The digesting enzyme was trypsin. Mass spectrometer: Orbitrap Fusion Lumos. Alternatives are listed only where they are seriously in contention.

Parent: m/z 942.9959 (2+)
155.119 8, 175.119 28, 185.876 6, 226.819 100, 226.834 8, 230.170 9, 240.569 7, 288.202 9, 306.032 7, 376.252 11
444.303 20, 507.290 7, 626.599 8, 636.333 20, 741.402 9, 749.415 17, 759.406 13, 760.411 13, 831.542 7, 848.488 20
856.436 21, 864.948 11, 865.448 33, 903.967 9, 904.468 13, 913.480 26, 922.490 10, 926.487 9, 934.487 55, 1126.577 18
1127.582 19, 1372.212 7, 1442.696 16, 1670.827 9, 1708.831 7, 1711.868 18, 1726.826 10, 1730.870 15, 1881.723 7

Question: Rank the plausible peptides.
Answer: {"(+304.21)-AMEIVYDEADLRR": "high, 98%"}

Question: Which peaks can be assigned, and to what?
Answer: y1 = 175.119, b1 = 376.252, y3 = 444.303, b2 = 507.290, b3 = 636.333, y6-H2O = 741.402, b4 = 749.415, y6 = 759.406, b5 = 848.488, y7-H2O = 856.436, precursor-NH3++ = 934.487, b7 = 1126.577, b7 13C = 1127.582